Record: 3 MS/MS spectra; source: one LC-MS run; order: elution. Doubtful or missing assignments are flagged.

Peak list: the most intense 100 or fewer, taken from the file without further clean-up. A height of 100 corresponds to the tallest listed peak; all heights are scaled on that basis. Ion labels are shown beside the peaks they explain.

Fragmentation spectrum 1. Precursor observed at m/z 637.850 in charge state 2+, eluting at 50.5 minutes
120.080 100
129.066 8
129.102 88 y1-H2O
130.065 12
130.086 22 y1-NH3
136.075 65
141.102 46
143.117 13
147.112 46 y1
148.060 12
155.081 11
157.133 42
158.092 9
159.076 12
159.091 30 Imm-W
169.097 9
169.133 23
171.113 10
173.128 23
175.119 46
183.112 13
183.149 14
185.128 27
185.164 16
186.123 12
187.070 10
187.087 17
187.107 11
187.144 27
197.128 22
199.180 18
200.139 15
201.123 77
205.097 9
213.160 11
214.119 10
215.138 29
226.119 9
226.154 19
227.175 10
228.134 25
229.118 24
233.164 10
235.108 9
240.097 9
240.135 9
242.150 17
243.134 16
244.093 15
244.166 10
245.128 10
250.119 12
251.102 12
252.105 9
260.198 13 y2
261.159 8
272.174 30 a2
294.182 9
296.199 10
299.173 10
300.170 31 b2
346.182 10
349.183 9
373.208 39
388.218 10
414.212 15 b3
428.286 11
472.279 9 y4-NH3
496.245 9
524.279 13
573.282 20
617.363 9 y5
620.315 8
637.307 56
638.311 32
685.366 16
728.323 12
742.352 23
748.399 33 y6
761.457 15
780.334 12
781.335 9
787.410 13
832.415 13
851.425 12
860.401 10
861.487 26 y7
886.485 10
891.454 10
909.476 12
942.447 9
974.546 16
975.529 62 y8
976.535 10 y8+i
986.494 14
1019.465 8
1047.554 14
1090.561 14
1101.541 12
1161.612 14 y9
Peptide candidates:
* LWNIMQQTLK	fairly confident

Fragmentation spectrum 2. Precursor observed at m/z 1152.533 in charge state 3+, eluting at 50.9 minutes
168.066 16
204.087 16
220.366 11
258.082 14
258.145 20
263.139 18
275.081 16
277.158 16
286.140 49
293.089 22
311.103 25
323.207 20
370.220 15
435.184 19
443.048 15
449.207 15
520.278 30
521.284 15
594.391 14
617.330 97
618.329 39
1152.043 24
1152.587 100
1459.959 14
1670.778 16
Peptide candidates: not identified

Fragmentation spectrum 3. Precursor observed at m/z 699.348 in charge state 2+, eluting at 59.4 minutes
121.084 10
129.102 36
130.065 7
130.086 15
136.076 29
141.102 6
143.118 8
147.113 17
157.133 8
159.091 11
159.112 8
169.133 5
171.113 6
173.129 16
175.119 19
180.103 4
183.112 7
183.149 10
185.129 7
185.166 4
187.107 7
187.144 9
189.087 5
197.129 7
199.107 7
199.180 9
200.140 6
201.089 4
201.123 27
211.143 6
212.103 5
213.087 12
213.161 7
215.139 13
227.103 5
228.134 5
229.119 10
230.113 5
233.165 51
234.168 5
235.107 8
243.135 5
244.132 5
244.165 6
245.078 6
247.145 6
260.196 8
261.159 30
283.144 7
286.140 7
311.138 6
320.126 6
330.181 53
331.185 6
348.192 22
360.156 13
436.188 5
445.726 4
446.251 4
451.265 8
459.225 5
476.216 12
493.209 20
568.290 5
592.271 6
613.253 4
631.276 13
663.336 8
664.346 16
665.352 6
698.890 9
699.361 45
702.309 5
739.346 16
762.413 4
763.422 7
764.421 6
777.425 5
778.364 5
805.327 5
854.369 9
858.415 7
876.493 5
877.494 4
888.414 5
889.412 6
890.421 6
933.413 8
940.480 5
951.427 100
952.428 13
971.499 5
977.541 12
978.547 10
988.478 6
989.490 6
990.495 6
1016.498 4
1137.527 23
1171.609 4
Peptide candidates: no reliable match

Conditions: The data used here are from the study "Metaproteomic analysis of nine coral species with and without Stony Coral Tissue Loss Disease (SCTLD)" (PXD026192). Recorded for this sample: organism: Meandrina meandrites; material: coral nubbin (tissue with skeleton). Proteolytic enzyme: trypsin. The mass spectrometer used for acquisition was Orbitrap Fusion Lumos.